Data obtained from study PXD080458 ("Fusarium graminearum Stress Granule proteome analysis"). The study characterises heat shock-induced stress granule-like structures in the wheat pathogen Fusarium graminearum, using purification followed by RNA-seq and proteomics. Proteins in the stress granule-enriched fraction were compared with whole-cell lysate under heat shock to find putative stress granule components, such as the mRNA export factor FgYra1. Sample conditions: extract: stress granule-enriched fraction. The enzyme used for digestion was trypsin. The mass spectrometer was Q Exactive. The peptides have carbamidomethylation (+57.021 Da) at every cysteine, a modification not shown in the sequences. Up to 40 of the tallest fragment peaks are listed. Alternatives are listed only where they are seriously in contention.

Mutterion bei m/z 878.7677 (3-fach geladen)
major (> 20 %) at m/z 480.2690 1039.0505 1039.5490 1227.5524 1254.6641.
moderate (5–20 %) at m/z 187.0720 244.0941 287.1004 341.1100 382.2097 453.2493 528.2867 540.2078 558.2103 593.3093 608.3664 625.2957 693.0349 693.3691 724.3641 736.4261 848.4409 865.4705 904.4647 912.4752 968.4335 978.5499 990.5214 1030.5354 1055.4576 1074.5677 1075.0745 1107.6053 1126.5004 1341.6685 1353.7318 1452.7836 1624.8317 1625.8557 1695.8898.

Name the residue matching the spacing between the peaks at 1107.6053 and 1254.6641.
The step is 147.0588; phenylalanine (F) has residue mass 147.0684 and matches it.

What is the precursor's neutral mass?
Take the m/z, subtract 1.00728, multiply what remains by 3, and you get 2633.281 Da.

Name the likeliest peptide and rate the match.
#1 GEGDQAPGVQAGDVVFEIEQKPHAR - 99%

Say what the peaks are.
b2 187.0720 | b3 244.0941 | b4-H2O 341.1100 | internal-PGVQ 382.2097 | internal-PGVQA 453.2493 | y4 480.2690 | b6-H2O 540.2078 | b6 558.2103 | y5 608.3664 | y6 736.4261 | y15^2 848.4409 | y7 865.4705 | y16^2 912.4752 | y8 978.5499 | y18^2 990.5214 | y19-NH3^2 1030.5354 | y19^2 1039.0505 | y19^2 isotope 1039.5490 | y20^2 1074.5677 | y20^2 isotope 1075.0745 | y9 1107.6053 | y10 1254.6641 | y11 1353.7318 | y12 1452.7836 | y14 1624.8317 | y15 1695.8898

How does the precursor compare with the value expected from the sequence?
Calculation gives m/z 878.7684, hence an error of -0.8 ppm.

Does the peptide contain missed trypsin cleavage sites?
None present.

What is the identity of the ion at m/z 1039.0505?
m/z 1039.0505 represents y19^2, namely the last 19 residues (PGVQAGDVVFEIEQKPHAR), charge 2+.

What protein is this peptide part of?
Mitochondrial protein import protein MAS5 (FUG_LOCUS477280, A0A2H3FHU2, Gibberella zeae), residues 239 to 263.